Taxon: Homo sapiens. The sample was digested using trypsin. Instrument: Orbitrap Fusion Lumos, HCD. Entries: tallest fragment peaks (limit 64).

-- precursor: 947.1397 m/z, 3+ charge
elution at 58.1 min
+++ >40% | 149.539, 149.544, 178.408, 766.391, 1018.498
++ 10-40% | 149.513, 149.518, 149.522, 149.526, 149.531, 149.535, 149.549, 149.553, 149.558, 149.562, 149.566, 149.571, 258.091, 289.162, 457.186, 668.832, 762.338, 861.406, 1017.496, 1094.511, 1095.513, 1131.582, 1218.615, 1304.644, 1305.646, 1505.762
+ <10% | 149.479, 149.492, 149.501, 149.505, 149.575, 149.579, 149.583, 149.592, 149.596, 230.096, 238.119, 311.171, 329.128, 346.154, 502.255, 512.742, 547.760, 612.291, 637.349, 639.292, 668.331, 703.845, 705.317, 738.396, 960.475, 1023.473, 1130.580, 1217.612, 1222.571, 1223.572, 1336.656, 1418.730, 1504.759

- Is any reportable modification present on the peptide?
  Yes. Reportable: a TMTpro tag on the N-terminus and carbamidomethylation on C7.

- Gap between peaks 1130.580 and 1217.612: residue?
  The spacing of 87.032 matches serine (S), whose residue mass is 87.032.

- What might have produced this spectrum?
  {"(tmtpro)-SGSTEPC(cam)AQLSISSIGVVGTAEDNR": "very strong"}

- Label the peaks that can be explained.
  * 766.39 = b(5)
* 1018.50 = y(10) 13C
* 1017.50 = y(10)
* 289.16 = y(2)
* 762.34 = y(7)
* 457.19 = PC(cam)AQ internal
* 1305.65 = y(13) 13C
* 861.41 = y(8)
* 1304.64 = y(13)
* 1095.51 = b(8) 13C
* 1094.51 = b(8)
* 1023.47 = b(7)
* 637.35 = b(4)
* 1223.57 = b(9) 13C
* 960.48 = y(9)
* 1222.57 = b(9)
* 1217.61 = y(12)
* 1130.58 = y(11)
* 329.13 = PC(cam)A internal
* 705.32 = y(6)
* 738.40 = a(5)
* 1504.76 = y(15)

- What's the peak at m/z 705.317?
  The signal at m/z 705.317 is annotated y(6): the last 6 residues (TAEDNR), charge 1+.

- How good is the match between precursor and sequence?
  Compared with the calculated m/z (947.1403), the error amounts to -0.6 ppm.

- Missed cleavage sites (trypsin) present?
  No missed sites.